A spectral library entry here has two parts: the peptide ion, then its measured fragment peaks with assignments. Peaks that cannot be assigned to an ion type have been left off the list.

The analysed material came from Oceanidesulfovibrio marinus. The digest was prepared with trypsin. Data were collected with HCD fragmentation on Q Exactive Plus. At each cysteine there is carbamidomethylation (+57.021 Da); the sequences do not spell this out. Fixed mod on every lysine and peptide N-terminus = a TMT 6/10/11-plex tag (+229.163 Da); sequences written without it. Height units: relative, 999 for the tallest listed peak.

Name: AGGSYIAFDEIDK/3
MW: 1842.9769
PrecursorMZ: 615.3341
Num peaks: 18
102.0554 60 E immonium
120.0809 403 F immonium
136.0756 261 Y immonium
230.1700 426 intact tag
334.1392 78 internal AFD
376.2750 999 y1
392.1443 78 internal FDE
491.3021 995 y2
604.3862 464 y3
637.3531 47 a5
665.3449 326 b5
715.4179 81 y4-H2O
733.4291 327 y4
750.4357 56 a6
778.4293 168 b6
848.4556 391 y5
995.5237 317 y6
1066.5605 153 y7
Chance of being right: 99%

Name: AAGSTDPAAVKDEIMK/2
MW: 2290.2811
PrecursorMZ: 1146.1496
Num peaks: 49
230.1699 236 intact tag
273.2119 31 a1
301.2066 113 b1
344.2483 18 a2
372.2437 108 b2
376.2748 155 y1
429.2650 44 b3
488.3024 12 a4
507.3156 104 y2
516.2981 55 b4
589.3528 11 a5
617.3452 42 b5
620.4003 56 y3
696.4176 13 y8++
714.3587 16 b6-H2O
731.4344 12 y4-H2O
732.3718 999 b6
749.4419 176 y4
771.9303 71 b12++
780.4647 773 y10++
811.4893 32 internal PAAVKD
828.9690 12 y11-H2O++
836.4523 42 b13++
837.9793 17 y11++
864.4683 58 y5
888.5045 14 y12++
892.9935 51 b14++
900.4662 35 b8
932.0182 11 y13++
958.5151 47 b15++
960.5320 25 y14++
971.5029 48 b9
996.0454 52 y15++
1070.5687 41 b10
1137.1420 109 parent-H2O++
1221.7266 77 y6
1320.7946 33 y7
1391.8273 32 y8
1427.8226 22 b11
1462.8635 11 y9
1542.8521 89 b12
1559.9222 432 y10
1671.8987 22 b13
1674.9480 22 y11
1775.9860 16 y12
1784.9917 22 b14
1916.0087 24 b15
1920.0458 19 y14
1991.0741 16 y15
Chance of being right: 99%

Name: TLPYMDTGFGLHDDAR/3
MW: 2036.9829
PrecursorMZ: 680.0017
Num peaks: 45
104.0531 307 M immonium
110.0715 452 H immonium
120.0809 523 F immonium
136.0756 188 Y immonium
158.0922 34 y1-NH3
175.1188 163 y1
189.0867 32 internal DT-CO
199.0711 40 internal DT-H2O
217.0816 29 internal DT
229.1295 31 y2-NH3
230.1700 239 intact tag
233.1282 36 internal PY-CO
246.1557 999 y2
247.0742 82 internal MD
251.1497 40 internal LH
253.0929 37 internal HD
261.1226 49 internal PY
307.1376 243 y5++
331.2174 144 b1
361.1821 139 y3
363.6795 62 y6++
368.1195 105 internal HDD
392.1902 108 y7++
416.3065 43 a2
444.3013 657 b2
465.7245 69 y8++
476.2097 152 y4
494.2356 73 y9++
507.1895 71 internal PYMD
544.7588 88 y10++
613.2679 302 y5
674.3268 36 parent-NH3+++
676.4203 59 a4
704.4172 559 b4
726.3528 85 y6
783.3735 307 y7
835.4559 117 b5
896.9228 81 b14++
930.4416 117 y8
950.4847 223 b6
987.4628 193 y9
1051.5300 40 b7
1088.5118 78 y10
1108.5538 131 b8
1312.6439 47 b10
Chance of being right: 99%

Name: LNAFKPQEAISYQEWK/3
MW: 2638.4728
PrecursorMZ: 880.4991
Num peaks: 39
101.0713 60 Q immonium
120.0807 75 F immonium
136.0755 651 Y immonium
159.0914 165 W immonium
230.1700 999 intact tag
292.1284 154 internal YQ
315.2586 143 a1
343.2537 384 b1
376.2750 810 y1
457.2968 171 b2
516.8334 989 b5++
528.3337 149 b3
562.3549 606 y2
629.3879 178 b7++
675.4034 108 b4
691.3963 398 y3
693.9108 570 b8++
729.4298 827 b9++
785.9706 902 b10++
802.4306 62 y4-NH3
819.4594 268 y4
829.4883 391 b11++
874.4910 259 parent-H2O+++
874.8264 650 parent-NH3+++
902.0132 119 b12-H2O++
911.0170 98 b12++
975.0477 194 b13++
982.5211 281 y5
983.0466 68 y12++
1032.6595 201 b5
1039.5687 306 b14++
1056.5781 65 y13++
1069.5505 522 y6
1132.6078 70 b15++
1149.1223 228 y15++
1182.6349 199 y7
1253.6757 153 y8
1382.7153 65 y9
1607.8242 276 y11
Chance of being right: 99%

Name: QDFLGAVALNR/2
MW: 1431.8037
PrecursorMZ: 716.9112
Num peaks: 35
112.0871 110 R-NH3 immonium
120.0808 106 F immonium
157.1084 41 y1-H2O
157.1332 57 internal AL-CO
158.0922 111 y1-NH3
175.1188 889 y1
185.1285 44 internal AL
228.1342 66 internal LN
230.1699 999 intact tag
261.1593 552 internal FL
272.1353 248 y2-NH3
299.1711 46 internal ALN
330.2331 165 a1
358.2282 399 b1
385.2187 103 y3-NH3
402.2443 63 y3
456.2572 43 y4-NH3
473.2540 807 b2
572.3521 47 y5
592.3315 52 a3
620.3223 214 b3
643.3882 49 y6
700.4125 217 y7
707.9028 140 parent-H2O++
708.3977 396 parent-NH3++
733.4084 160 b4
790.4302 141 b5
813.4958 135 y8
861.4659 425 b6
943.5335 46 y9-NH3
960.5563 632 y9
1031.5719 246 b8
1075.5880 301 y10
1144.6554 98 b9
1258.6885 84 b10
Chance of being right: 99%